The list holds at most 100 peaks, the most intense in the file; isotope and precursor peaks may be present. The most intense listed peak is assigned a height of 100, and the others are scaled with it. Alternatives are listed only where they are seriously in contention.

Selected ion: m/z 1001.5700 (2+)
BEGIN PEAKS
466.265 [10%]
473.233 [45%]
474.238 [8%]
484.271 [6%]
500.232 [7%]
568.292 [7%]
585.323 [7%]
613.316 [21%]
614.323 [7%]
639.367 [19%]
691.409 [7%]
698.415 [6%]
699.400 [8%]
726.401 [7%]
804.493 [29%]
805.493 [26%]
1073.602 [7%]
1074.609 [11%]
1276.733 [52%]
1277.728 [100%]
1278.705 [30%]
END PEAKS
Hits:
  LLEEAGLPPGVINLLPGDGK | 60%
  another sequence or form | 40%
Measured neutral mass: 2001.125 Da
Assignments:
y5	473.23
y7	699.40
b6	613.32
b7	726.40
a6	585.32
y5 iso1	474.24
b6 iso1	614.32

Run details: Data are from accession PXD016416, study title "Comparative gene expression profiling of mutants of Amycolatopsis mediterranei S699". Species: Amycolatopsis mediterranei S699. Sample details: material: cells. Proteins were cut into peptides with trypsin. MS/MS acquired on Q Exactive.